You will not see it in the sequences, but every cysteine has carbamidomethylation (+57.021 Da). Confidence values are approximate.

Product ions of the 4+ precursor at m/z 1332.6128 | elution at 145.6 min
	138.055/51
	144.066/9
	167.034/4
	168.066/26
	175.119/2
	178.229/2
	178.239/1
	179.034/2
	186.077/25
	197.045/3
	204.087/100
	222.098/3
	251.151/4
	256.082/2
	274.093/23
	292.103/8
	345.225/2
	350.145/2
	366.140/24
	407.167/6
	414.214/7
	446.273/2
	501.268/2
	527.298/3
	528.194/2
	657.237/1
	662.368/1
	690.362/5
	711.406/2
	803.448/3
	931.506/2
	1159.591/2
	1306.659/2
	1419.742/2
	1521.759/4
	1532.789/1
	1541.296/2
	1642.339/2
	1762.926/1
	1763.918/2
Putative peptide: no peptide assigned
Observed mass: 5326.422 Da

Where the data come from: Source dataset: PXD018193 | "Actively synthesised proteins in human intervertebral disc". Species sampled: Homo sapiens. Conditions of this sample: material: annulus fibrosus; clinical group: adolescent idiopathic scoliosis (young, non-degenerated); treatment: ex vivo explant culture with heavy arginine and lysine in hypoxia (1% oxygen); time: 7 days; medium: arginine- and lysine-free alpha-MEM with 10% dialysed FBS, Arg6 and Lys4. The protein sample was treated with trypsin for digestion. Instrument used: Orbitrap Fusion Lumos. Fragmentation used: HCD.